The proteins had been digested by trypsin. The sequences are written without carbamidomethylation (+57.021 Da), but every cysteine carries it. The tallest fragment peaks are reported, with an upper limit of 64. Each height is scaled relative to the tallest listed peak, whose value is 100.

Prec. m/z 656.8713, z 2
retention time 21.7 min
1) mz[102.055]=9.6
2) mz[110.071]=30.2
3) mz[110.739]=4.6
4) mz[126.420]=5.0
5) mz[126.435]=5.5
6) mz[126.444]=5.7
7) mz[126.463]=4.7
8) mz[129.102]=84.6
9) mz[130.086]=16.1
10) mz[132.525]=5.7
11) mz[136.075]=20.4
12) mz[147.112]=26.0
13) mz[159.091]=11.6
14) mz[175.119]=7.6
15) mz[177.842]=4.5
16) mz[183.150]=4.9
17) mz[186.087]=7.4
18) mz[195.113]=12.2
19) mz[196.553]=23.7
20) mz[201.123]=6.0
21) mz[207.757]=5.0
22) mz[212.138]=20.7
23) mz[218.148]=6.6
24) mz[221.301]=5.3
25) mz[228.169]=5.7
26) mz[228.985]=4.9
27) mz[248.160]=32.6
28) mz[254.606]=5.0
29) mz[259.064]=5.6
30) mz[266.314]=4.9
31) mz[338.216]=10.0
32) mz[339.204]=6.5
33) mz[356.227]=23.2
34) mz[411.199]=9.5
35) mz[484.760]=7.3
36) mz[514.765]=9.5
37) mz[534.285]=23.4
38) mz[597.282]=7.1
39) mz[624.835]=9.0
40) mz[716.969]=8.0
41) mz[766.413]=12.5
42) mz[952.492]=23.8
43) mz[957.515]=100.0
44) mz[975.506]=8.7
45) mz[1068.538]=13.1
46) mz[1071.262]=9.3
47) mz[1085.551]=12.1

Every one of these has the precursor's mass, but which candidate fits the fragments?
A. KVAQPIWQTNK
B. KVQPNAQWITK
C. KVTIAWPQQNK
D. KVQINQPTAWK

It's B: KVQPNAQWITK. Ion types: b and y; matched: 2 for A, 7 for B, 2 for C and 4 for D.

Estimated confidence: 0.99
Ion assignments:
mz,ion
129.102,y1-18
130.086,y1-17
147.112,y1
159.091,immonium W
186.087,internal NA
228.169,b2
248.160,y2
338.216,b3-18
339.204,b3-17
356.227,b3
411.199,internal QPNA
534.285,y9-18^2+
766.413,b7
952.492,b8
957.515,y8
1068.538,y9-17
1085.551,y9